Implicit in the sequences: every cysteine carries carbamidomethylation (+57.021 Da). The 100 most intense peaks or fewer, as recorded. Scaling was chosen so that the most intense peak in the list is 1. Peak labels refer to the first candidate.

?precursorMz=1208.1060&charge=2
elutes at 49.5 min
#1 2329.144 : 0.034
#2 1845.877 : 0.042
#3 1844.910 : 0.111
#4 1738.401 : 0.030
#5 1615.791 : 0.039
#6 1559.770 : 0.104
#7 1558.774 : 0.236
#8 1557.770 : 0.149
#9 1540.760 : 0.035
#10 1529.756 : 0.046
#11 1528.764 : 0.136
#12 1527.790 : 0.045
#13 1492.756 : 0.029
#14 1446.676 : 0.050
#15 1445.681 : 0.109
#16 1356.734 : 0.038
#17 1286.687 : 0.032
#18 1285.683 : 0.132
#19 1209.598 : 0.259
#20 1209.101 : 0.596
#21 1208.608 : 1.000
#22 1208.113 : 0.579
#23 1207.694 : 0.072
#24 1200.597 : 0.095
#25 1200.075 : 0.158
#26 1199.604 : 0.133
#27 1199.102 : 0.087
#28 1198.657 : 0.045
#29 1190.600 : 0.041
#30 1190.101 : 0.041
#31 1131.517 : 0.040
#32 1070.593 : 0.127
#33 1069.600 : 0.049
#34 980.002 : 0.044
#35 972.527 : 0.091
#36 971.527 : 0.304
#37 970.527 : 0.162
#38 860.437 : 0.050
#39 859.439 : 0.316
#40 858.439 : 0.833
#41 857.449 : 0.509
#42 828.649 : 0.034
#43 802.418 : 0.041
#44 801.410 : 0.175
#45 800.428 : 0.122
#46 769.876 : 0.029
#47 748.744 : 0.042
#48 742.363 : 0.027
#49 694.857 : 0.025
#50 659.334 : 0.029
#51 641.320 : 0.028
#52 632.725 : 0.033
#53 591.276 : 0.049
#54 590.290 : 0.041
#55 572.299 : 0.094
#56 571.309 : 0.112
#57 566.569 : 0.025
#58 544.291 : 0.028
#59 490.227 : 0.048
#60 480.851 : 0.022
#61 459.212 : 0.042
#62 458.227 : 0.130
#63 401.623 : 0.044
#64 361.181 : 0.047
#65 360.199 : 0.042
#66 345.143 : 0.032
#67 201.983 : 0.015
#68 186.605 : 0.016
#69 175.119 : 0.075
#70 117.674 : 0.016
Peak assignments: 1208.608 = precursor(2+) iso1, 858.439 = y8, 1209.101 = precursor(2+) iso2, 1208.113 = precursor(2+), 859.439 = y8 iso1, 971.527 = y9, 1209.598 = precursor(2+) iso3, 1558.774 = b15 iso1, 801.410 = y7, 1557.770 = b15, 1528.764 = y15, 1199.604 = precursor-H2O(2+) iso1, 1285.683 = y12, 458.227 = b4, 1070.593 = y10, 571.309 = b5, 1844.910 = y18, 1559.770 = b15 iso2, 972.527 = y9 iso1, 1199.102 = precursor-H2O(2+), 175.119 = y1, 860.437 = y8 iso2, 591.276 = y5, 490.227 = y4, 361.181 = y3, 1529.756 = y15 iso1, 1198.657 = y11, 802.418 = y7 iso1, 1356.734 = y13, 1540.760 = b15-NH3, 1286.687 = y12 iso1, 345.143 = b3, 641.320 = b6-NH3, 742.363 = b7-NH3
What it could be:
* SEQLLSTQGDASQVIGPLTEGQ(+0.98)R (prob. 55%)
* SEQLLSTQGDASQ(+0.98)VIGPLTEGQR (prob. 45%)
Localization is not certain.
Measured neutral mass: 2414.197 Da

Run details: Organism of origin: Homo sapiens. Proteolytic enzyme: trypsin. The method of fragmentation was HCD.